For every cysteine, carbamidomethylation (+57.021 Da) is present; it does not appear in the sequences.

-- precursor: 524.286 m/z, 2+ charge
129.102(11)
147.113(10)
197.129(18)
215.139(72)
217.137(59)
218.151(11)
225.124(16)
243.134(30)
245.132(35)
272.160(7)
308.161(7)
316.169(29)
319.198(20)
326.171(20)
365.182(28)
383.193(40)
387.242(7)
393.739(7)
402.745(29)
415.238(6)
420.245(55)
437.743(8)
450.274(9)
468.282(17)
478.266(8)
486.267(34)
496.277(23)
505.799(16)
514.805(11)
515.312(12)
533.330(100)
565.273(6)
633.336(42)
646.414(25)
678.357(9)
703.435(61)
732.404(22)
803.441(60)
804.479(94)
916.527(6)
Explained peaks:
| m/z | ion |
|---|---|
| 803.441 | y8 |
| 217.137 | a2 |
| 633.336 | y6 |
| 245.132 | b2 |
| 486.267 | y5 |
| 316.169 | b3 |
| 732.404 | y7 |
| 129.102 | y1-18 |
| 147.113 | y1 |
| 387.242 | a4 |
| 916.527 | y9 |
| 415.238 | b4 |
Putative IDs: {"MLAVFPANGK": 0.99}
Modified residues: none; Theoretical neutral mass: 1046.5583 Da; Matched intensity: 30%; Precursor neutral mass: 1046.557 Da

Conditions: The fragmentation method was HCD. Source: synthetic peptides.